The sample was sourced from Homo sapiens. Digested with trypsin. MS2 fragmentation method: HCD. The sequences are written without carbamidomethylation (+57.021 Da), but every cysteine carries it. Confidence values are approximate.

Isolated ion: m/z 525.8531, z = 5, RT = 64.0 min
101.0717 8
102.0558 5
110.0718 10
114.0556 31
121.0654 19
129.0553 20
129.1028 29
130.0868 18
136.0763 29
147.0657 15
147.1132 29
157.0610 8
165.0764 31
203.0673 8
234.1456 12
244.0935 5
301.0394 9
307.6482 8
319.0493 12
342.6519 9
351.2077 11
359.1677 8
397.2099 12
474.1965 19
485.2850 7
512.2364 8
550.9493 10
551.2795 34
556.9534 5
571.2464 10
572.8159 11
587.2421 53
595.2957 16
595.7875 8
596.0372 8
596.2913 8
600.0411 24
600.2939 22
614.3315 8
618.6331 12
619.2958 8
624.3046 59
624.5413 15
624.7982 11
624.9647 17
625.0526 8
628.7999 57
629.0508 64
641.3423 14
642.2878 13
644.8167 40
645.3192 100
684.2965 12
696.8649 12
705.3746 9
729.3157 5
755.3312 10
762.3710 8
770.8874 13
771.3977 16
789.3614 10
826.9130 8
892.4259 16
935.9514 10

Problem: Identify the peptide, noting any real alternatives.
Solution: [Acetyl]-ADSRDPASDQMQHWKEQRAAQK (confident, 99%)

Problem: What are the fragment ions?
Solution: 101.0717 -> Imm-Q; 102.0558 -> Imm-E; 110.0718 -> Imm-H; 114.0556 -> b1+; 129.1028 -> y1-H2O+; 130.0868 -> y1-NH3+; 147.1132 -> y1+; 342.6519 -> b6++; 351.2077 -> y6++; 359.1677 -> int(DSR); 474.1965 -> int(DSRD); 556.9534 -> y13+++; 572.8159 -> y9++; 587.2421 -> b5+; 595.2957 -> y14+++; 624.3046 -> y15+++; 641.3423 -> y10++; 642.2878 -> b16+++; 684.2965 -> b6+; 696.8649 -> y11-NH3++; 705.3746 -> y11++; 755.3312 -> b7+; 770.8874 -> y12++; 935.9514 -> y15++

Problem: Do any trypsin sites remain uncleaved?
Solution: Missed after R4, K15 and R18; count 3.